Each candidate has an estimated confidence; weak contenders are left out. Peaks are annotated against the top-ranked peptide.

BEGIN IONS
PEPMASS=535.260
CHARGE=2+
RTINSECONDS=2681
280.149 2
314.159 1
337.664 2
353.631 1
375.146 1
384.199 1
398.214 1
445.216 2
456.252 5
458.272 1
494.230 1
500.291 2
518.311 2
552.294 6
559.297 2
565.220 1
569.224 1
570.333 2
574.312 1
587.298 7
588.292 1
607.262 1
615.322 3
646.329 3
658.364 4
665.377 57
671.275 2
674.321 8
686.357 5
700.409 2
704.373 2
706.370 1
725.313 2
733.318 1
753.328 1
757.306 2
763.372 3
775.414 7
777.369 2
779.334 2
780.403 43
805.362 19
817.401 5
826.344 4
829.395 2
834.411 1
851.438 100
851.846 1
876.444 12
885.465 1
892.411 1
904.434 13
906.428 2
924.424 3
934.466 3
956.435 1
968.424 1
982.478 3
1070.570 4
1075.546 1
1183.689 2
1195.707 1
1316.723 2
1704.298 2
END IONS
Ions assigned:
552.294	y4
665.377	y5
780.403	y6
851.438	y7
982.478	y8
674.321	b6
337.664	b6^2
805.362	b7
904.434	b8
763.372	y6-NH3
834.411	y7-NH3
646.329	a6
777.369	a7
876.444	a8
456.252	internal-ADIR
500.291	internal-IRMV
Candidate peptides:
- SMADIRMVF, confident
Chemical formula: C46H76N12O13S2 | Explained intensity: 73% | Bond coverage: 8 of 8 | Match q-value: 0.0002 | Protein match: Semaphorin-3F (SEMA3F, Q13275) | Position in protein: 375-383 | Stretches of unproven order: none

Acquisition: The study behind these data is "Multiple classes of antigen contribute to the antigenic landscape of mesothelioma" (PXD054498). Sample origin: Homo sapiens. Conditions of this sample: material: pleural effusion cells; clinical group: epithelioid malignant pleural mesothelioma; extract: HLA class I peptides (W6/32 immunoprecipitation). The peptides were analyzed without enzymatic digestion. Spectrometer: Bruker Daltonics timsTOF series.